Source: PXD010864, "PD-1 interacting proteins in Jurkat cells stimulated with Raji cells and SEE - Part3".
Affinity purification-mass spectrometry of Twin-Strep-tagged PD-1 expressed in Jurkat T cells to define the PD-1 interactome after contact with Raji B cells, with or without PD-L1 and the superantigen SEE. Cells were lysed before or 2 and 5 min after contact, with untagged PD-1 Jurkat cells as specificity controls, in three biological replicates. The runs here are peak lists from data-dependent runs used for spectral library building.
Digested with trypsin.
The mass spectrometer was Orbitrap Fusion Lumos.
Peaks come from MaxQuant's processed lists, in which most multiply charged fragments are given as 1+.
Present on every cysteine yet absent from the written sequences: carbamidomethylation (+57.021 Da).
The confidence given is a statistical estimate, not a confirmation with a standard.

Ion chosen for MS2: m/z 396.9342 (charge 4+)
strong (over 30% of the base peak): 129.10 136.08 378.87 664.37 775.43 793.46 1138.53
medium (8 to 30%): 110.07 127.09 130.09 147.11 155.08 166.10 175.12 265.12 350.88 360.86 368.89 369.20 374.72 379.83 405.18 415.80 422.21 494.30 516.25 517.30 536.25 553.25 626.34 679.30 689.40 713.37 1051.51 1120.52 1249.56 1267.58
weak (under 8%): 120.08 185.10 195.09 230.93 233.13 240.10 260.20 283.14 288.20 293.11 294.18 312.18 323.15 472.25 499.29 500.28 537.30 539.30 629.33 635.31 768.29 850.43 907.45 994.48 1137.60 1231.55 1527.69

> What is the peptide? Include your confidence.
1. GPYESGSGHSSGLGHR, probability 0.99

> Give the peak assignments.
y(12) 1138.53 | Imm-Y 136.08 | y(7) 713.37 | a(2) 127.09 | y(3) 369.20 | y(13)-H2O 1249.56 | b(2) 155.08 | y(1) 175.12 | y(11) 1051.51 | y(12)-H2O 1120.52 | y(13) 1267.58 | Imm-H 110.07 | y(6) 626.34 | y(5) 539.30 | y(15) 1527.69 | y(10) 994.48 | y(8) 850.43 | y(9) 907.45 | y(3)++ 185.10 | y(2) 312.18

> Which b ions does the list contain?
b2.

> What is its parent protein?
Hornerin (HRNR, Q86YZ3), residues 1038 to 1053.

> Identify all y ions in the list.
y1, y2, y3, y5, y6, y7, y8, y9, y10, y11, y12, y13 and y15.